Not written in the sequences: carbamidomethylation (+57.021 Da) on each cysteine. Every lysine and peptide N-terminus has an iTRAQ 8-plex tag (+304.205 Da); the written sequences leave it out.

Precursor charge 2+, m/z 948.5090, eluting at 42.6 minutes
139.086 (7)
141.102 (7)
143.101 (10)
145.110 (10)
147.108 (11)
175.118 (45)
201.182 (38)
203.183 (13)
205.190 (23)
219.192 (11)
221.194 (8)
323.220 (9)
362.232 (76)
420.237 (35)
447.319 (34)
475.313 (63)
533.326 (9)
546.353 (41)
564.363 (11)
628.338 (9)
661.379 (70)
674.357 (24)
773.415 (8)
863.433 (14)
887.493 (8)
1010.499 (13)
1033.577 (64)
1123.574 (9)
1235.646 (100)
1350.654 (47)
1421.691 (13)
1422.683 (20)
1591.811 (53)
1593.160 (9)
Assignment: GLAN[Deamidated]SDFLVGNQLSR
How sure: 0.99
Lower-ranked matches: none
Modifications: deamidation on N4 | Chemical formula: C75[13C]7H134N23[15N]O27 | Mass error: -1.1 ppm | Explained intensity: 69% | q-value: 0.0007 | Species: Ctenopharyngodon idella | Neutral mass: 1895.003 Da | Order not shown by the fragments: S5-D6, G10-S14
Fragment matches: y11 at 1235.65; b1 at 362.23; b4 at 661.38; y9 at 1033.58; b2 at 475.31; y12 at 1350.65; y1 at 175.12; b3 at 546.35; a2 at 447.32; y6 at 674.36; y13 13C at 1422.68; b6 at 863.43; y13 at 1421.69; b7 at 1010.50; b8 at 1123.57; y7 at 773.42

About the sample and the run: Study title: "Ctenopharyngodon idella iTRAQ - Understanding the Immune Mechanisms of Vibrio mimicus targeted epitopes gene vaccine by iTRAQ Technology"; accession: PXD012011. Sample: Ctenopharyngodon idella. Proteolysis: trypsin. Spectra were acquired on Q Exactive.